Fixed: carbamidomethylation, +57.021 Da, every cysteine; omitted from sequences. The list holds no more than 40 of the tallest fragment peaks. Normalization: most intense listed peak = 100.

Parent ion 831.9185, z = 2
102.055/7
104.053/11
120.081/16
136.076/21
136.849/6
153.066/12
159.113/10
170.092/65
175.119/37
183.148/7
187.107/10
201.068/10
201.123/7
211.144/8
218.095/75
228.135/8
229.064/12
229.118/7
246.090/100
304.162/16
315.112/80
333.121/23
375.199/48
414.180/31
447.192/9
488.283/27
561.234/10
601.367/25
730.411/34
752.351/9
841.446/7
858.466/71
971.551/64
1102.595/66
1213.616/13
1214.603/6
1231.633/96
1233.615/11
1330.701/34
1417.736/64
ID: NMSVEMLQELLAER
ID confidence: highly likely
Modifications: none
Chemical formula: C69H119N19O24S2
Monoisotopic mass: 1661.8117 Da
Error: +6.5 ppm
Intensity explained: 85%
Bond coverage: 12 of 13
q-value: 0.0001
From protein: Peptidase C14 caspase domain-containing protein (AXG93_237s1000, A0A176VKF0)
Taxon: Marchantia polymorpha
Neutral mass: 1661.822 Da
Marked peaks:
b2: 246.090
y10: 1231.633
b3-H2O: 315.112
a2: 218.095
y7: 858.466
y9: 1102.595
y8: 971.551
y12: 1417.736
y3: 375.199
y1: 175.119
y6: 730.411
y11: 1330.701
b4-H2O: 414.180
y4: 488.283
y5: 601.367
b3: 333.121
y2: 304.162
y10-H2O: 1213.616
b2-NH3: 229.064
M immonium: 104.053
SV internal: 187.107
SV-CO internal: 159.113
b5: 561.234
MSVE internal: 447.192
VE-CO internal: 201.123
y7-NH3: 841.446
VE internal: 229.118
E immonium: 102.055
y10-NH3: 1214.603

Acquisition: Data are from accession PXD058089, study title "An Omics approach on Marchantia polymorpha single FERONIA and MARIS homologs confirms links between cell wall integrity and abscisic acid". Sample species: Marchantia polymorpha. The sample: run type: fraction series; material: thallus with rhizoids; pooled conditions: Tak-1, Tak-2, Mpfer-1, Mpmri-1; extract: strong cation exchange fractionation; fraction: SCX fraction 7. Cleaved with trypsin. The peptide ions were fragmented by HCD; the mass spectrometer was Q Exactive Plus.